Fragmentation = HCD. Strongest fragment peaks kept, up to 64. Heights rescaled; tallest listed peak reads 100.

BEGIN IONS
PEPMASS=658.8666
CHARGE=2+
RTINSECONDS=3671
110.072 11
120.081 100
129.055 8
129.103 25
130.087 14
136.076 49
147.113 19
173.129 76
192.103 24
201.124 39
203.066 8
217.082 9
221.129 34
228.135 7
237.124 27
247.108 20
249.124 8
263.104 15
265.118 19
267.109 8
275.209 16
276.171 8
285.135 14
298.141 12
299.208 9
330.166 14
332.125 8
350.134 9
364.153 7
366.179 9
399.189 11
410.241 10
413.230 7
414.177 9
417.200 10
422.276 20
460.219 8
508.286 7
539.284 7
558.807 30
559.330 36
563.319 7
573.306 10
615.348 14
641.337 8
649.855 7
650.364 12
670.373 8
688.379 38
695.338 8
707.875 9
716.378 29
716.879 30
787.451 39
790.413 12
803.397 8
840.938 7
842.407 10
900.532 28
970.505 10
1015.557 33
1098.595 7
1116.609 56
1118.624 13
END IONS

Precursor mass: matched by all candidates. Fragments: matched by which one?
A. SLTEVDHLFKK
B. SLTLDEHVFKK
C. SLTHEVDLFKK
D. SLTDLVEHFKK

D, peptide SLTDLVEHFKK.

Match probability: 0.99
Identified fragments: y1 +K = 147.113, y2 +K = 275.209, y3 +F = 422.276, y4 +H = 559.330, y5 +E = 688.379, y6 +V = 787.451, y7 +L = 900.532, y8 +D = 1015.557, y8++ = 508.286, y9 +T = 1116.609, y9++ = 558.807, y10++ +L = 615.348, b2 +SL = 201.124, b4 +TD = 417.200, y1-H2O = 129.103, y1-NH3 = 130.087, y5-H2O = 670.373, y9-H2O = 1098.595, b4-H2O = 399.189, a2 = 173.129, p-H2O++ = 649.855, TD internal = 217.082, EH internal = 267.109, FK internal = 276.171, HF internal = 285.135, LTD internal = 330.166, VEH internal = 366.179, HFK internal = 413.230, EHF internal = 414.177, Imm-H = 110.072, Imm-F = 120.081